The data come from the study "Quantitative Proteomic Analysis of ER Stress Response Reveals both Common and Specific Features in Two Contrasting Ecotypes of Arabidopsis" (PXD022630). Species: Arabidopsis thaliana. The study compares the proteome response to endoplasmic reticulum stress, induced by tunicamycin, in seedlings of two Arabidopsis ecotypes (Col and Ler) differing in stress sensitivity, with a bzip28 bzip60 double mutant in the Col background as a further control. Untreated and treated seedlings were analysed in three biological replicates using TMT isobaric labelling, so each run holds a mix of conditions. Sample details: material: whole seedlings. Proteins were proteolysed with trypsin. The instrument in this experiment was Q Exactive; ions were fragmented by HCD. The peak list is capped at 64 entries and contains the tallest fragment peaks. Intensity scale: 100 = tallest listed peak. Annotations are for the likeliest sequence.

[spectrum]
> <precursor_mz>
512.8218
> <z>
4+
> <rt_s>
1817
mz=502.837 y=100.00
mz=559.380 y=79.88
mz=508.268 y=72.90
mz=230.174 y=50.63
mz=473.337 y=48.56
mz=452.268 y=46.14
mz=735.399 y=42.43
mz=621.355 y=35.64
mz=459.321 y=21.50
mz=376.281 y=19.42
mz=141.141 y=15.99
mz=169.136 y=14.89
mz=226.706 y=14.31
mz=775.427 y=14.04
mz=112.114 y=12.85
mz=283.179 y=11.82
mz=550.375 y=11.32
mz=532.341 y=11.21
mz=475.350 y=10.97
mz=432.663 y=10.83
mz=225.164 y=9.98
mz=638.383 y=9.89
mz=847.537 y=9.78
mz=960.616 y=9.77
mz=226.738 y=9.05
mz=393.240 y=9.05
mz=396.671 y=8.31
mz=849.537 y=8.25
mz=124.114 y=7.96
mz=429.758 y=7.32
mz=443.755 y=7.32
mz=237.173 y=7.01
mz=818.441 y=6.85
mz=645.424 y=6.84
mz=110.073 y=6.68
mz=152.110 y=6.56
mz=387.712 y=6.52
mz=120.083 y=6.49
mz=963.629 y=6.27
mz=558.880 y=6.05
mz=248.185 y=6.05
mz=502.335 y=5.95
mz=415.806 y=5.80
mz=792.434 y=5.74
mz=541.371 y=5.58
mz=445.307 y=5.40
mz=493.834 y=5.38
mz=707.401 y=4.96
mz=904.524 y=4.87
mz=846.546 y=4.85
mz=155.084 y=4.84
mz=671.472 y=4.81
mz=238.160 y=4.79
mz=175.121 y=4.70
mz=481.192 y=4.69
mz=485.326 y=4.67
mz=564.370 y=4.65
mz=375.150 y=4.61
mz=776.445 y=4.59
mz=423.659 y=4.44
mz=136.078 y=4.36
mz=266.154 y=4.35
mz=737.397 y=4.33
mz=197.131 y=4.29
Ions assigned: {"376.281": "y1 +K[TMT6plex]", "473.337": "y2 +P", "237.173": "y2^2", "415.806": "y3^2 +K[TMT6plex]", "459.321": "y4^2 +S", "502.837": "y5^2 +S", "559.380": "y6^2 +I", "393.240": "b1 +[TMT6plex]-Y", "508.268": "b2 +D", "621.355": "b3 +L", "735.399": "b4 +N", "818.441": "b5 +T[Dehydrated]", "493.834": "y5-H2O^2", "550.375": "y6-H2O^2", "707.401": "a4", "169.136": "internal-T[Dehydrated]I-CO", "197.131": "internal-T[Dehydrated]I", "445.307": "internal-SK[TMT6plex]", "532.341": "internal-SSK[TMT6plex]", "645.424": "internal-ISSK[TMT6plex]", "136.078": "imm(Y)", "230.174": "tag ion"}
Rank 1: [TMT6plex]-YDLNT[Dehydrated]IISSK[TMT6plex]PK[TMT6plex] 80% / [TMT6plex]-YDLNTIIS[Dehydrated]SK[TMT6plex]PK[TMT6plex] 5%
The doubt is over which residue is modified.